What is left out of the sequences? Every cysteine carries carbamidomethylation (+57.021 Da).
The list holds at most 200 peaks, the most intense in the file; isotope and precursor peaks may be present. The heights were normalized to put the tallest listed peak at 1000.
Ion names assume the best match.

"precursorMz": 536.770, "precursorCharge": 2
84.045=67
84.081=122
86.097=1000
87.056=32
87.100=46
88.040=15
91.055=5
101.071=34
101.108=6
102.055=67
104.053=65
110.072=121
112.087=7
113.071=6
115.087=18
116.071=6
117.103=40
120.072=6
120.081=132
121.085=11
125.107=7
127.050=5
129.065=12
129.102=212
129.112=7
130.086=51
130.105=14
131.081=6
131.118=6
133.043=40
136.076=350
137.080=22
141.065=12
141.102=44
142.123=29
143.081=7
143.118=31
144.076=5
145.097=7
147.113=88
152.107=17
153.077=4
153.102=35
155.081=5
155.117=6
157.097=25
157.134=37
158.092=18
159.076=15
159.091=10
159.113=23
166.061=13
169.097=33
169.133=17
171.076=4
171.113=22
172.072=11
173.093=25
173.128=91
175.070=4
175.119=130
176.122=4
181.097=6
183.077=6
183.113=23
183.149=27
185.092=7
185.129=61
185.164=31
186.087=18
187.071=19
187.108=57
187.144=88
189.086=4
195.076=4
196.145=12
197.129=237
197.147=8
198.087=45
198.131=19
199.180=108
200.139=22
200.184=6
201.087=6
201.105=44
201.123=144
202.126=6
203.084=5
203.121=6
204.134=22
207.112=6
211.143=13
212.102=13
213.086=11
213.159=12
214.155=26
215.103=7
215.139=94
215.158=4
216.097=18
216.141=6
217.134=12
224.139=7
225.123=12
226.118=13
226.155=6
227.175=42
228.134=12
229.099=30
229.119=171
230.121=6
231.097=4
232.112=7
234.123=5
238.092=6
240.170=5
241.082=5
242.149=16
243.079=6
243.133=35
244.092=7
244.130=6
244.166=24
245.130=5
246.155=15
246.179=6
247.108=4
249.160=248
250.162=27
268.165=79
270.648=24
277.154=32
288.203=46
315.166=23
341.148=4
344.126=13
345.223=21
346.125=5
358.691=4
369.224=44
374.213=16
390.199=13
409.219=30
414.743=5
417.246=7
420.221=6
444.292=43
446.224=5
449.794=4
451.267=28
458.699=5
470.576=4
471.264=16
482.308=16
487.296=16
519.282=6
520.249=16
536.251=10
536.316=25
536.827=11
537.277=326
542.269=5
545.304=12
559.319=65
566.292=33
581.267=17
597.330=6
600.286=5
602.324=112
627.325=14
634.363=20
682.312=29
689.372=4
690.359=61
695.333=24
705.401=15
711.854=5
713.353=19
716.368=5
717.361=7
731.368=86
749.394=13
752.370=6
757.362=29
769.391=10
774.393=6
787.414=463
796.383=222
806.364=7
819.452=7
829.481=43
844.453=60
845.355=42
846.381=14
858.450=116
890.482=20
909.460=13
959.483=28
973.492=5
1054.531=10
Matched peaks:
* 84.045 = imm(E-H2O)
* 86.097 = imm(L/I)
* 87.100 = imm(L/I) iso1
* 88.040 = imm(D)
* 102.055 = imm(E)
* 112.087 = imm(R-NH3)
* 129.112 = imm(R)
* 136.076 = imm(Y)
* 137.080 = imm(Y) iso1
* 158.092 = y1-NH3
* 175.119 = y1
* 176.122 = y1 iso1
* 249.160 = a2
* 250.162 = a2 iso1
* 277.154 = b2
* 288.203 = y2
* 346.125 = int(TED)
* 451.267 = y3
* 566.292 = y4
* 695.333 = y5
* 796.383 = y6
* 909.460 = y7
Best match: YITEDYLR (95%)
PTMs: none
Elemental formula: C49H73N11O16
Theoretical neutral mass: 1071.5237 Da
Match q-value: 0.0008
Measured neutral mass: 1071.525 Da
Cleavage: one end was not made by the enzyme
Residues whose order the peaks leave open: none

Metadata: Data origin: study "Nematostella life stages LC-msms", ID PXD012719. Taxon: Nematostella vectensis. Peptides were produced with trypsin as the protease. The spectra were recorded on Q Exactive. Multiply charged fragments may be listed at their singly charged m/z, since the data were charge-deconvoluted.